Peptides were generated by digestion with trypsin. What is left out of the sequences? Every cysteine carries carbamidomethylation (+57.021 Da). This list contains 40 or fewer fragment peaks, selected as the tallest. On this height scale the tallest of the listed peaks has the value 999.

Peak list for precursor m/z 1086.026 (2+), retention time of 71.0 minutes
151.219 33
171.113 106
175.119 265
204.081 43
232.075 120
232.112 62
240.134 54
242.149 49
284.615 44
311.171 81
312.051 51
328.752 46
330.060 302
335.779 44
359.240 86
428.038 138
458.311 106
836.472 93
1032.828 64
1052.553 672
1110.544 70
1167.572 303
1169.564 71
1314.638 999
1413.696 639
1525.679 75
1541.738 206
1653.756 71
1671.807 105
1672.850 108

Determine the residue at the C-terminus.
Arginine [R].

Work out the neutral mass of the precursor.
Neutral mass: 2170.037 Da; formula: (m/z − 1.00728) × 2.

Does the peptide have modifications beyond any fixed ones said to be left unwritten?
Modifications to report: none.

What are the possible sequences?
GIACVEQVFDSETNYVLAR, probability 0.99

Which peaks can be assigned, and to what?
171.113: b2
175.119: y1
204.081: int AC-CO
232.075: int AC
242.149: b3
359.240: y3
458.311: y4
836.472: y7
1052.553: y9
1167.572: y10
1314.638: y11
1413.696: y12
1541.738: y13
1653.756: y14-NH3

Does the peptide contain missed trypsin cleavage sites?
It has none.

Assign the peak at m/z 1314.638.
At m/z 1314.638: y11, corresponding to the last 11 residues (FDSETNYVLAR), charge 1+.

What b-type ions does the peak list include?
b2 and b3.